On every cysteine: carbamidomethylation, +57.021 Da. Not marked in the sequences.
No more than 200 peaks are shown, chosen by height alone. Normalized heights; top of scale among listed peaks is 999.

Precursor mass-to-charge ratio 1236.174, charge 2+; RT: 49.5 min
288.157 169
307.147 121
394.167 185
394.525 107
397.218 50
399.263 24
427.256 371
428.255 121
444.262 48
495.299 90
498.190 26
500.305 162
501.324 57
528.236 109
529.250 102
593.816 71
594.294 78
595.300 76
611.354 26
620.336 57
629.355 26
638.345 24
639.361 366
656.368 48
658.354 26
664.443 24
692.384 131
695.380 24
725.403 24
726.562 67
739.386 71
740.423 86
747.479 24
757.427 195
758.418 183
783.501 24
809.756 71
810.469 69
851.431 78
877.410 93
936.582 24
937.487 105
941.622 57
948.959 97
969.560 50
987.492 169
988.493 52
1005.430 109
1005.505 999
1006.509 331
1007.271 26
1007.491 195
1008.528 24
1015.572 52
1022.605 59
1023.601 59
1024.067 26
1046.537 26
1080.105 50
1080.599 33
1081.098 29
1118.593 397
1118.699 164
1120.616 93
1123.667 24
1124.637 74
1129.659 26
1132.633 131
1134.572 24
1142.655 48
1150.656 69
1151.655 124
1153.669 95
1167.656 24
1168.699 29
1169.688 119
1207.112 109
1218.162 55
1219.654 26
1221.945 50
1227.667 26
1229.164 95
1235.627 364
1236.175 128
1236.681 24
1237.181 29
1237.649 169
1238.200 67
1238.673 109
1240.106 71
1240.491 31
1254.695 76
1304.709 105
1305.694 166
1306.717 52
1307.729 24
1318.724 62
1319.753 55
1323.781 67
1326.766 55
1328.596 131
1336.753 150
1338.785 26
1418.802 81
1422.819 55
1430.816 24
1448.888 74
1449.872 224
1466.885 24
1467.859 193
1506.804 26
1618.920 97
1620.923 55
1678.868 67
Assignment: DVVLTQTPLSLSVIPGGTVSISCK
Chance of being right: 0.90
Monoisotopic mass: 2470.3353 Da | Share of listed intensity explained: 30% | Backbone bonds with an ion: 9 of 23 | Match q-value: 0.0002 | Order taken from the database: D1-L4, T5-Q6, T7-L11, P15-G16, G17-V19, S20-S22, C23-K24
What each peak is: 288.16: internal-SLS | 307.15: y(2) | 399.26: a(4) | 427.26: b(4) | 594.29: y(5) | 656.37: b(6) | 851.43: y(8) | 987.49: y(10)-18 | 988.49: y(10)-18+i | 1005.51: y(10) | 1006.51: y(10)+i | 1118.59: y(11) | 1120.62: y(22)-17(2+) | 1167.66: b(11) | 1227.67: precursor-17(2+) | 1236.18: precursor(2+) | 1236.68: precursor(2+)+i | 1237.18: precursor(2+)+2i | 1254.70: b(12) | 1620.92: b(16)

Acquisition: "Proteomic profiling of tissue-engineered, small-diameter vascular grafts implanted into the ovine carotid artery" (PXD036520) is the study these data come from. The sample analysed here came from Ovis aries. The protease used was trypsin. MS instrument: timsTOF Pro.